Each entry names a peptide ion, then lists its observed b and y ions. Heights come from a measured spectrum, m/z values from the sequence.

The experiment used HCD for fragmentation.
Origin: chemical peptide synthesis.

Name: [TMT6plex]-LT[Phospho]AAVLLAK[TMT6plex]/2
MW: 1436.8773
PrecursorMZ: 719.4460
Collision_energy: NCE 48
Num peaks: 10
343.254 779 b1
376.276 999 y1
447.313 769 y2
560.397 539 y3
595.305 40 b3
666.343 50 b4
673.481 290 y4
772.549 100 y5
843.586 90 y6
914.624 60 y7

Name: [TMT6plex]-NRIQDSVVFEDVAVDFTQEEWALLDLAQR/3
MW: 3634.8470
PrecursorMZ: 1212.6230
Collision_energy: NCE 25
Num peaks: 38
175.119 110 y1
374.215 190 y3
428.746 270 b5++
487.299 350 y4
521.796 60 b7++
571.330 90 b8++
602.326 490 y5
644.864 50 b9++
709.385 110 b10++
715.410 350 y6
766.899 579 b11++
816.433 490 b12++
828.494 410 y7
851.952 909 b13++
856.484 80 b5
899.531 450 y8
901.486 839 b14++
958.999 999 b15++
1032.534 440 b16++
1042.584 70 b7
1083.057 440 b17++
1085.610 370 y9
1141.653 100 b8
1147.087 350 b18++
1211.608 390 b19++
1276.129 519 b20++
1343.695 320 y11
1369.169 330 b21++
1404.688 330 b22++
1461.230 320 b23++
1471.754 140 y12
1517.772 230 b24++
1572.802 150 y13
1575.285 90 b25++
1631.859 100 b12
1667.346 80 b27++
1719.870 120 y14
1834.897 140 y15

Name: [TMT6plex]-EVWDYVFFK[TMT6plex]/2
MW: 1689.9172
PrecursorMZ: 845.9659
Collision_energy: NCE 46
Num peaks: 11
359.213 999 b1
376.276 200 y1
458.281 340 b2
523.344 160 y2
644.361 90 b3
670.413 130 y3
759.387 729 b4
769.481 20 y4
922.451 130 b5
932.544 20 y5
1021.519 30 b6